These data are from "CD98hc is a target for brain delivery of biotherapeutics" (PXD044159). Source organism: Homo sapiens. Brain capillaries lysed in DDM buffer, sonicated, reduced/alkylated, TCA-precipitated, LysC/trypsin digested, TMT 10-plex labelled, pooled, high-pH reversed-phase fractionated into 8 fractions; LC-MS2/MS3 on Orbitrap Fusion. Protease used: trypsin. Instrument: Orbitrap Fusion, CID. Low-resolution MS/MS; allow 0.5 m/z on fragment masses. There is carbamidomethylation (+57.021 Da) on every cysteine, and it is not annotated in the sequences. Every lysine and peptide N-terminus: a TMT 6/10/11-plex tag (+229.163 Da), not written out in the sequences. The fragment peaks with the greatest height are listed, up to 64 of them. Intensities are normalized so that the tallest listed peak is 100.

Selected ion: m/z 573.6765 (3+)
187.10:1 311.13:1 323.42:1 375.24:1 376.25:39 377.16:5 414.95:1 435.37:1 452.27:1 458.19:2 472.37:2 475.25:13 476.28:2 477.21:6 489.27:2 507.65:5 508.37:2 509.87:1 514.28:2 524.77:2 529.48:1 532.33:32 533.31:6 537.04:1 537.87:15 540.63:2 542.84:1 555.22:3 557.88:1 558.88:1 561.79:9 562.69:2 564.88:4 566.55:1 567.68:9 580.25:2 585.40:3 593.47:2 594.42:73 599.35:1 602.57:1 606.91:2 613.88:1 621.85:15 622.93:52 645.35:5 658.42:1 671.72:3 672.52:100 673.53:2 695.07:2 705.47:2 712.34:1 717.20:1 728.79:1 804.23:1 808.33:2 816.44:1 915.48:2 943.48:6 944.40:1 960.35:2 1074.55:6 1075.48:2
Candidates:
1) LLAETADMIGVK: 0.90
Modifications: only the fixed ones
Chemical formula: C71[13C]8H137N15[15N]2O22S
Monoisotopic mass: 1718.0054 Da
Mass error: +1.3 ppm
Matched intensity: 79%
Organism: Homo sapiens
Order taken from the database: L1-D7
Peak labels: b11²⁺ 672.52, b9²⁺ 594.42, b10²⁺ 622.93, y1 376.25, y3 532.33, b8²⁺ 537.87, y2 475.25, precursor-H2O³⁺ 567.68, b8 1074.55, b7 943.48, y3+i 533.31, y1+i 377.16, y4 645.35, b9-H2O²⁺ 585.40, b7²⁺ 472.37, y2-NH3 458.19, y2+i 476.28, b8+i 1075.48, b7+i 944.40